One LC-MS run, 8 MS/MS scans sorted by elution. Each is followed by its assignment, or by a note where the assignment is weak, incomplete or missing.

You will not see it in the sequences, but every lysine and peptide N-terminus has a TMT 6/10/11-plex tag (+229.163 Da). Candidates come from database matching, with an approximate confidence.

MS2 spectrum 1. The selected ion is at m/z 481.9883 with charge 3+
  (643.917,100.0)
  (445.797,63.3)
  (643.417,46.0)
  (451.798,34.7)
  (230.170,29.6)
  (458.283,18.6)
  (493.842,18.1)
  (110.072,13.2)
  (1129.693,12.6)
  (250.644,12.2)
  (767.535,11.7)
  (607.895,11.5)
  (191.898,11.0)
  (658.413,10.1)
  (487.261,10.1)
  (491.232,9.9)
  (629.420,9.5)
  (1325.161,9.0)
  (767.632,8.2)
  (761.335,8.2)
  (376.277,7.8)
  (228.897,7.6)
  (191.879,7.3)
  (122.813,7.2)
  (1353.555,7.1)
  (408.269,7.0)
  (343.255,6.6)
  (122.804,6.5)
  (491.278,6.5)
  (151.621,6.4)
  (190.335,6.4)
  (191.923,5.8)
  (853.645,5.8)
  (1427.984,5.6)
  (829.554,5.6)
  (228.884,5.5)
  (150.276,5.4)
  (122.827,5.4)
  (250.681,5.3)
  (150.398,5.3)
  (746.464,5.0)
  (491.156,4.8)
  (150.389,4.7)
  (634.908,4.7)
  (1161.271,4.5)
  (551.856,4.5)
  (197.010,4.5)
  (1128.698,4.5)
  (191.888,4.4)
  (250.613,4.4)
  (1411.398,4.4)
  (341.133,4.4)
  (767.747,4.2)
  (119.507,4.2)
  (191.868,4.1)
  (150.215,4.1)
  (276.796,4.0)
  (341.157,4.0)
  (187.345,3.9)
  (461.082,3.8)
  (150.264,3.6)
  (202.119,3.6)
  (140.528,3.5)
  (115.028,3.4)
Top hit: LDKPGVK
P(correct): 70%
Assigned peaks: intact tag (230.170) | b_1 (343.255) | y_1 (376.277) | b_2 (458.283) | y_5²⁺ (493.842) | y_4 (629.420)

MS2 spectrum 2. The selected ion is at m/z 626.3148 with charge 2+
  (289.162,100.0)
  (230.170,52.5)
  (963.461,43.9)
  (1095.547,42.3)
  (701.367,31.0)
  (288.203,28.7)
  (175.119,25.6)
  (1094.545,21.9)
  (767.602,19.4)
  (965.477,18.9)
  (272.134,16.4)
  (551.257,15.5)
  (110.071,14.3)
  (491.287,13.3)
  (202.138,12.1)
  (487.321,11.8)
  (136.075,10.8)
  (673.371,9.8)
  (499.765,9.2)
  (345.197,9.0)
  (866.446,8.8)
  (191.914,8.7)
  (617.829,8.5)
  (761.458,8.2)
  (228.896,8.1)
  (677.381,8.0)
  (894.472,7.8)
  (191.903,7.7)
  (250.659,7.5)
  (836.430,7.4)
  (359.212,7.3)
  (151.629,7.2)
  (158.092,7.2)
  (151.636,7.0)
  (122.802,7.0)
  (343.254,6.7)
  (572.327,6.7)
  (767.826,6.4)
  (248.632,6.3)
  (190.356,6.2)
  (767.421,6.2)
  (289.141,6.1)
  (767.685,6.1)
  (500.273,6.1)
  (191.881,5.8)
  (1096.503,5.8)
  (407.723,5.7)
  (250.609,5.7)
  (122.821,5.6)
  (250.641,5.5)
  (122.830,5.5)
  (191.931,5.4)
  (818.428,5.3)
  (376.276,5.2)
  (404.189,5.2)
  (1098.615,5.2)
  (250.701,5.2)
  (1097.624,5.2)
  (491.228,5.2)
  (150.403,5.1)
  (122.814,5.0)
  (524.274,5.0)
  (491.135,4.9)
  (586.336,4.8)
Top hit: no peptide assigned
A peptide near this m/z would explain some peaks: ENVTYELR/2 at m/z 626.84, with y_1 (175.119) | y_2 (288.203) | b_3 (572.327) | b_4 (673.371) | b_5 (836.430) | y_7 (894.472) | b_6 (965.477)

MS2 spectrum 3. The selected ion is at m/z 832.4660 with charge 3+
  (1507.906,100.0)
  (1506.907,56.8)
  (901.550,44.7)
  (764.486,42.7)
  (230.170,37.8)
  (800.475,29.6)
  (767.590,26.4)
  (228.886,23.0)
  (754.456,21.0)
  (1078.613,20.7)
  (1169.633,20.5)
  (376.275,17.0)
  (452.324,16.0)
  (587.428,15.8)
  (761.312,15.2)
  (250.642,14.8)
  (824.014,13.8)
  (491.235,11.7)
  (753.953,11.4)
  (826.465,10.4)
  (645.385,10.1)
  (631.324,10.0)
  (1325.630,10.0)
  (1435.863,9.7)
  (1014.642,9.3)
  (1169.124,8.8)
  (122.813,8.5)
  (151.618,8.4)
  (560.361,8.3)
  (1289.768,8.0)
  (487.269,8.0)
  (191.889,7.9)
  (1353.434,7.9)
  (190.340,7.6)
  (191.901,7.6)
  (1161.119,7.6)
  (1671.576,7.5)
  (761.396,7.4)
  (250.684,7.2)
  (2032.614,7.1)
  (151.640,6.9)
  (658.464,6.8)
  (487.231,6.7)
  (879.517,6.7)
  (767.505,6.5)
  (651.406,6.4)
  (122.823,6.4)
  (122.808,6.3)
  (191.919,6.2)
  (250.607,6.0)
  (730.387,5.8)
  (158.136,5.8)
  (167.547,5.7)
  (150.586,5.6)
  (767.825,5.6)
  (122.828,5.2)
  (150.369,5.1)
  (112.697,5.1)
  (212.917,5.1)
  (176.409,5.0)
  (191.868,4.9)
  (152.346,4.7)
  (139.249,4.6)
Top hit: SGEQVTLTTDDTDVAKK
P(correct): 70%
Assigned peaks: intact tag (230.170) | y_1 (376.275) | y_4²⁺ (452.324) | y_6²⁺ (560.361) | b_4 (631.324) | b_5 (730.387) | parent-H2O³⁺ (826.465)

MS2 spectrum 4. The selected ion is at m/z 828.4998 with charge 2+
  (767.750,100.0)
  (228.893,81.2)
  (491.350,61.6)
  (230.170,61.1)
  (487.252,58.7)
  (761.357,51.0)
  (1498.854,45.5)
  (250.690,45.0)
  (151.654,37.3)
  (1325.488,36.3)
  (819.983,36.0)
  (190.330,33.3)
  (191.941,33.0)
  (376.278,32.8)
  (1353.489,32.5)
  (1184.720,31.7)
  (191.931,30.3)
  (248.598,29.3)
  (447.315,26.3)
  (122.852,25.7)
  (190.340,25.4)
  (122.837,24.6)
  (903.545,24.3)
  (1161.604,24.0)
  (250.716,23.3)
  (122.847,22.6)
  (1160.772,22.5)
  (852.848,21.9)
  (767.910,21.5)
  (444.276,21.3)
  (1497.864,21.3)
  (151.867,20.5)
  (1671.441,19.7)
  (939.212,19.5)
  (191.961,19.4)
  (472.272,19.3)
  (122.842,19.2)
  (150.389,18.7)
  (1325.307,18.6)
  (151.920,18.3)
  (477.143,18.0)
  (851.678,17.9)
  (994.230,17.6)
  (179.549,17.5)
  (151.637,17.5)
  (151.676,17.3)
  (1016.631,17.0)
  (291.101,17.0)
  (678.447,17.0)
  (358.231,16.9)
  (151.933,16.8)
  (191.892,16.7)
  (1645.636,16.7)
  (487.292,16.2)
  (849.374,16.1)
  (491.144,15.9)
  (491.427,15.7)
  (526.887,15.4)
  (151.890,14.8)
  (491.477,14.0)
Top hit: QNPALNATGIAK
P(correct): 70%
Assigned peaks: intact tag (230.170) | b_1 (358.231) | y_1 (376.278) | a_2 (444.276) | y_2 (447.315) | b_2 (472.272) | parent-NH3²⁺ (819.983) | y_7 (903.545) | y_8 (1016.631) | y_10 (1184.720)

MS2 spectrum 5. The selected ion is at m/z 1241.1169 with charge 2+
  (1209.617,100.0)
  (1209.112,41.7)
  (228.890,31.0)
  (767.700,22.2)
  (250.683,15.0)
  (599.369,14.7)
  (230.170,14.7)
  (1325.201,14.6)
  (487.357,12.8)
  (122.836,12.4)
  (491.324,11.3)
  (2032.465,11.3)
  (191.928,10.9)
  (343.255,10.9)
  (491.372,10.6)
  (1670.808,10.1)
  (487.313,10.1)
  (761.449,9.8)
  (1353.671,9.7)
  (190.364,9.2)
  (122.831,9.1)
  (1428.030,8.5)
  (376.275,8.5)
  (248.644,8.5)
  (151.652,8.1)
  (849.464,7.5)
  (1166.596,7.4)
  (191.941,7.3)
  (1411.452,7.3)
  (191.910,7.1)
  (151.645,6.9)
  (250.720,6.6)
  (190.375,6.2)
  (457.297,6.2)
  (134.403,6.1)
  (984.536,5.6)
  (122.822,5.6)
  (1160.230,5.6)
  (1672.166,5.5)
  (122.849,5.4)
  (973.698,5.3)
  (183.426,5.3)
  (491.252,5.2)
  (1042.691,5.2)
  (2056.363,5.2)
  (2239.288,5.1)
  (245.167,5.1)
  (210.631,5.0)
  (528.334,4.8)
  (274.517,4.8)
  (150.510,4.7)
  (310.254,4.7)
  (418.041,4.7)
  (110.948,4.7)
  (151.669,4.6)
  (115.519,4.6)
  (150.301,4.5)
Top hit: INAAYSYGSSDTAM(ox)EAVEK
P(correct): 90%
Molecular formula: C101[13C]8H171N23[15N]2O38S
Calculated mass: 2480.2147 Da
Backbone bonds with an ion: 6 of 18
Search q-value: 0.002
Order taken from the database: Y5-S6, Y7-E18
Assigned peaks: intact tag (230.170) | b_1 (343.255) | y_1 (376.275) | b_2 (457.297) | b_3 (528.334) | b_4 (599.369) | b_6 (849.464) | parent-CH4SO²⁺ (1209.112) | parent-CH4SO²⁺+i (1209.617)

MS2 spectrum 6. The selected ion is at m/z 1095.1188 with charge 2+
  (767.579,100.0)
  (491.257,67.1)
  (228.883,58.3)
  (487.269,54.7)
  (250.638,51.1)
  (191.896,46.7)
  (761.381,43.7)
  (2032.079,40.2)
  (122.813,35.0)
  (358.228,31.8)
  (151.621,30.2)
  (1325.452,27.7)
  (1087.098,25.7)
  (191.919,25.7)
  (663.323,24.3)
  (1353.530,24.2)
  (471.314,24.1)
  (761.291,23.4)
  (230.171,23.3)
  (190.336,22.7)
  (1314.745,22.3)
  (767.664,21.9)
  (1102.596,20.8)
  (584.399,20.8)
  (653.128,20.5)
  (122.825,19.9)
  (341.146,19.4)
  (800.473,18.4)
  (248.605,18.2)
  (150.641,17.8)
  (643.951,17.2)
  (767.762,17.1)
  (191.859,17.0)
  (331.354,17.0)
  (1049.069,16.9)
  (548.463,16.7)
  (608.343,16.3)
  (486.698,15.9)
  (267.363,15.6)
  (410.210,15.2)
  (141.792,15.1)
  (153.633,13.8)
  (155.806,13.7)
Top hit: QLLTDSSQLVVINPYNR
P(correct): 85%
Molecular formula: C94[13C]4H162N25[15N]O30
Calculated mass: 2188.2055 Da
Backbone bonds with an ion: 8 of 16
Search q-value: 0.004
Order taken from the database: T4-D5, L9-V10, V11-I12, N13-R17
Assigned peaks: intact tag (230.171) | b_1 (358.228) | b_2 (471.314) | b_3 (584.399) | y_10²⁺ (608.343) | y_5 (663.323) | b_5 (800.473) | b_8 (1102.596) | b_10 (1314.745)

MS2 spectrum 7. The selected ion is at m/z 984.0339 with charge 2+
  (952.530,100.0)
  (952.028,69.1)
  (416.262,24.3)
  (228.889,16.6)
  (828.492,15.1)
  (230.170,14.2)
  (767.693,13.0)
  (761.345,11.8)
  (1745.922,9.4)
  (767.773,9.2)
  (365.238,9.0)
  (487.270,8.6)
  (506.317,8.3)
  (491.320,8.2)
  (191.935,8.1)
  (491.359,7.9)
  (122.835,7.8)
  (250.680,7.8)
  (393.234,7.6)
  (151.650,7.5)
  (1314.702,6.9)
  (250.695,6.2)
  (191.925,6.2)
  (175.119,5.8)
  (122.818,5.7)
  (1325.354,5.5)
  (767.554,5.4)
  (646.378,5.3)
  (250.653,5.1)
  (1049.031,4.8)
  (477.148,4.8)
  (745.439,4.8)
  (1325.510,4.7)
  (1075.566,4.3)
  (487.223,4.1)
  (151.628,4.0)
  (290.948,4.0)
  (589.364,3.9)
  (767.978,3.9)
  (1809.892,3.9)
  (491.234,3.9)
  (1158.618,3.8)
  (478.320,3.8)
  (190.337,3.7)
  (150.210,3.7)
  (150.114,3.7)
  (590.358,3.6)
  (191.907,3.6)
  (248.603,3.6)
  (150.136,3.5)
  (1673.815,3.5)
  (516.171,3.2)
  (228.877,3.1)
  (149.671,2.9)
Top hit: YLM(ox)GVGSADALIDGALR
P(correct): 85%
Molecular formula: C83[13C]4H144N21[15N]O27S
Calculated mass: 1966.0397 Da
Backbone bonds with an ion: 7 of 16
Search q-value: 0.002
Order taken from the database: G4-V5, G6-D9, A10-D13, G14-L16
Assigned peaks: y_1 (175.119) | intact tag (230.170) | a_1 (365.238) | b_1 (393.234) | y_4 (416.262) | a_2 (478.320) | b_2 (506.317) | b_4-CH4SO (646.378) | y_8 (828.492) | parent-CH4SO²⁺ (952.028) | parent-CH4SO²⁺+i (952.530) | b_9-CH4SO (1075.566) | y_12 (1158.618) | y_14 (1314.702)

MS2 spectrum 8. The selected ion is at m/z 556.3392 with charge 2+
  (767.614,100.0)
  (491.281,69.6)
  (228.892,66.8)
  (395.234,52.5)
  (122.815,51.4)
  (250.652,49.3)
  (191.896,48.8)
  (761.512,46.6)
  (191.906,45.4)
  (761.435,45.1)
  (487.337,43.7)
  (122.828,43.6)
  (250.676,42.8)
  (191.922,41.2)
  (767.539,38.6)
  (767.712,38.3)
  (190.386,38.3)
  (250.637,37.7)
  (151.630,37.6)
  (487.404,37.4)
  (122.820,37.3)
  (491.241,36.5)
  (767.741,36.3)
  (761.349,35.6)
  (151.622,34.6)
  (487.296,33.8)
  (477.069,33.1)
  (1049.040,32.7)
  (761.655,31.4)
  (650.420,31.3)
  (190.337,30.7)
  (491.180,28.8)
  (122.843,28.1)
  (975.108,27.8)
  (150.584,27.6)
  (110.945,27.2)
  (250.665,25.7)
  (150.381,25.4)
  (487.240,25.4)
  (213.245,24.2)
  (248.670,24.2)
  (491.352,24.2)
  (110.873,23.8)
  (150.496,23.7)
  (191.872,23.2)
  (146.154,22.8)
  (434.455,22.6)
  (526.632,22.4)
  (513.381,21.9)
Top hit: unknown

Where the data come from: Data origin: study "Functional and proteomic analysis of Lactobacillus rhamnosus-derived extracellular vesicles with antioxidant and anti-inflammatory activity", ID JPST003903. The sample material stems from Lacticaseibacillus rhamnosus. Conditions of this sample: strain: BS-Pro-8 (KCTC 15876BP); material: bacterial vesicles (extracellular vesicles and cell-derived vesicles, pooled); method: TMT 6-plex, nano-LC C18, Orbitrap Exploris 480; tmt channels: extracellular vesicles and cell-derived vesicles. The digesting enzyme was trypsin. Acquired with HCD fragmentation.